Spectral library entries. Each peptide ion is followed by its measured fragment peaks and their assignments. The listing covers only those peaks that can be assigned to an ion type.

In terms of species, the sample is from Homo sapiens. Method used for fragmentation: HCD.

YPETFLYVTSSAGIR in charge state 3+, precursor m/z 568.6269
120.081 66 Imm-F
136.075 100 Imm-Y
158.092 3 y1-NH3
161.092 4 internal TS-CO
171.076 4 internal TS-H2O
171.112 3 internal GI
175.119 24 y1
189.086 3 internal TS
199.107 8 internal PE-CO
227.102 12 internal PE
233.128 4 a2
261.123 3 b2
310.139 3 internal PET-H2O
328.149 9 internal PET
345.222 15 y3
416.262 14 y4
424.225 3 internal FLY
475.218 6 internal PETF
503.293 24 y5
590.325 36 y6
673.362 3 y7-H2O
691.372 61 y7
733.350 8 b6-H2O
751.364 27 b6
790.448 12 y8
914.429 11 b7
ID confidence: 0.99

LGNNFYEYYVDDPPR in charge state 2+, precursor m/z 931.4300
120.081 5 Imm-F
136.076 8 Imm-Y
171.113 8 b2
175.119 15 y1
229.093 4 internal NN
262.119 3 internal NF
268.129 4 b3-NH3
285.156 3 b3
351.214 4 y3-H2O
352.197 3 y3-NH3
369.224 100 y3
382.170 7 b4-NH3
399.198 4 b4
529.245 5 b5-NH3
546.263 5 b5
692.303 3 b6-NH3
698.343 6 y6
861.411 10 y7
1024.474 14 y8
1153.517 16 y9
1316.582 18 y10
1463.651 4 y11
ID confidence: 0.90